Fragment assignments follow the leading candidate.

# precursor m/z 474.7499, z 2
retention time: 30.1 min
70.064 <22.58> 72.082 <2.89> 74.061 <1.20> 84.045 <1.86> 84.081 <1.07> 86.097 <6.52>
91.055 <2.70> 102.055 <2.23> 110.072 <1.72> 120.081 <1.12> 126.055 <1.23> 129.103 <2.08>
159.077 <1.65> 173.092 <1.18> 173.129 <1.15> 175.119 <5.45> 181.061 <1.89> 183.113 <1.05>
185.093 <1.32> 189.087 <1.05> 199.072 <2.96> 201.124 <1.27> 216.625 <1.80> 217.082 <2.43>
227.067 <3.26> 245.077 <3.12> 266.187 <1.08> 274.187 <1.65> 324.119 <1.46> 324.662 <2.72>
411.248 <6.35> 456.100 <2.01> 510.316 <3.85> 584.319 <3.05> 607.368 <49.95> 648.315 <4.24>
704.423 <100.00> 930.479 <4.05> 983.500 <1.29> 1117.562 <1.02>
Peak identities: 175.119 = y(1); 274.187 = y(2); 411.248 = y(3); 510.316 = y(4); 607.368 = y(5); 704.423 = y(6); 245.077 = b(2); 227.067 = b(2)-H2O; 324.119 = b(3)-H2O; 102.055 = a(1); 217.082 = a(2); 70.064 = imm P; 72.082 = imm V; 84.045 = imm E-H2O; 110.072 = imm H
Assignment: EDPPVHVR
Probability correct: 99%
PTMs: none | Calculated monoisotopic mass: 947.4825 Da | Error: +2.9 ppm | Backbone bonds with an ion: 6 of 7 | Taxon: Homo sapiens

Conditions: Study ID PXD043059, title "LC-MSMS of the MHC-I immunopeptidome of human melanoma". The sample comes from Homo sapiens. Recorded for this sample: extract: MHC class I immunoprecipitated peptides. A protease was not used on the sample before the peptides were measured. The spectra were recorded on orbitrap.